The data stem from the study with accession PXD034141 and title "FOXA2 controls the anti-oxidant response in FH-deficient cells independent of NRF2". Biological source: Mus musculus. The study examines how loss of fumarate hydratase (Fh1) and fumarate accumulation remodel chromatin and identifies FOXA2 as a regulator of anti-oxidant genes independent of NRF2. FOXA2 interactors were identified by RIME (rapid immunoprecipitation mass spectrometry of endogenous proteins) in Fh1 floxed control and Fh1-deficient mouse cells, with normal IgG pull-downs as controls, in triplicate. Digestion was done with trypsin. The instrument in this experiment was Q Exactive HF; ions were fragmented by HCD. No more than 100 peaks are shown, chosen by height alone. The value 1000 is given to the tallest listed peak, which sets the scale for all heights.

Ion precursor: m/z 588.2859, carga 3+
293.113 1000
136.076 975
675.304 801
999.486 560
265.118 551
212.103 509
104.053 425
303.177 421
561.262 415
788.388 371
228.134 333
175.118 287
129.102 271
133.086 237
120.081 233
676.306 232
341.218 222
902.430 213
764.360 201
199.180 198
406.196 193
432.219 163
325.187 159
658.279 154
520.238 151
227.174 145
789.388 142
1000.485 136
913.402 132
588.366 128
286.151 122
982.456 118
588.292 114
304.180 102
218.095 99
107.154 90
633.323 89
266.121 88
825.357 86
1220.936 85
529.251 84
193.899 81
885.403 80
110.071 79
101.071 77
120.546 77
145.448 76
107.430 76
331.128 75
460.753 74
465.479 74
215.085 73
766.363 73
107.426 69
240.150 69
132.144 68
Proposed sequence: YEILNMPNLNEEQR
Match probability: 0.99
Alternative assignments: -
PTMs: none
Molecular formula: C75H119N21O26S
Calculated monoisotopic mass: 1761.8356 Da
Mass error: +0.2 ppm
Intensity explained: 78%
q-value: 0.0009
Observed mass: 1761.836 Da
Labelled peaks:
- 101.071: Q immonium
- 104.053: M immonium
- 136.076: Y immonium
- 175.118: y1
- 199.180: int(IL-CO)
- 212.103: int(PN)
- 227.174: int(IL)
- 228.134: int(LN)
- 265.118: a2
- 266.121: a2 M+1
- 286.151: y2-NH3
- 293.113: b2
- 303.177: y2
- 304.180: y2 M+1
- 325.187: int(PNL)
- 341.218: int(ILN)
- 406.196: b3
- 432.219: y3
- 561.262: y4
- 633.323: b5
- 658.279: y5-NH3
- 675.304: y5
- 676.306: y5 M+1
- 764.360: b6
- 788.388: y6
- 789.388: y6 M+1
- 885.403: y7-NH3
- 902.430: y7
- 982.456: y8-NH3
- 999.486: y8
- 1000.485: y8 M+1